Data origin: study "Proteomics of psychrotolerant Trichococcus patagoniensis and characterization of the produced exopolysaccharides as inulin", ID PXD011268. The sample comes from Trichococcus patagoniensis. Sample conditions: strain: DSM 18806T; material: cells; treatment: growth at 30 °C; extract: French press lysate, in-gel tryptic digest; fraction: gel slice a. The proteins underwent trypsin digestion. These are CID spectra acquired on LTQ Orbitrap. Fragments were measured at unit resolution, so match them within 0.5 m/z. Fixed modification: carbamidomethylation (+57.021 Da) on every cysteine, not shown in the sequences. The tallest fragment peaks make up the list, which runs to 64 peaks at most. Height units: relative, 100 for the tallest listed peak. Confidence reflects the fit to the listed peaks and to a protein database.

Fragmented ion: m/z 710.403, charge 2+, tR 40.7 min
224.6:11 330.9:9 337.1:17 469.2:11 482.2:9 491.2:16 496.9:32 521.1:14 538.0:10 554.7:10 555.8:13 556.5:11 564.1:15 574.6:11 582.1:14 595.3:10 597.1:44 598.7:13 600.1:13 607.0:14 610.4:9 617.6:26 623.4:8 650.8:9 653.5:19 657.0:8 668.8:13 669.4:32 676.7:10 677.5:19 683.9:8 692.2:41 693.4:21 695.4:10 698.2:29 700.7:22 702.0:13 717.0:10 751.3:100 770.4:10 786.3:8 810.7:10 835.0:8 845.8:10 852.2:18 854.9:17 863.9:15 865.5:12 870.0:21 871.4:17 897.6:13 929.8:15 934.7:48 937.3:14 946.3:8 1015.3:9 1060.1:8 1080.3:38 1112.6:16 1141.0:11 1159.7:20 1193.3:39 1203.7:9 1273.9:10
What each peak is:
y4: 491.2
b5: 556.5
y10²⁺: 597.1
b6: 669.4
y6: 751.3
y9: 1080.3
b10: 1159.7
y10: 1193.3
Matches:
  IIISELPYMVNK (confidence 0.99)
Modifications: none
Molecular formula: C66H110N14O18S
Theoretical neutral mass: 1418.7843 Da
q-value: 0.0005
Source protein: DNA gyrase subunit A (gyrA, A0A2T5IIJ2)
Location: 263-274
Neutral mass: 1418.791 Da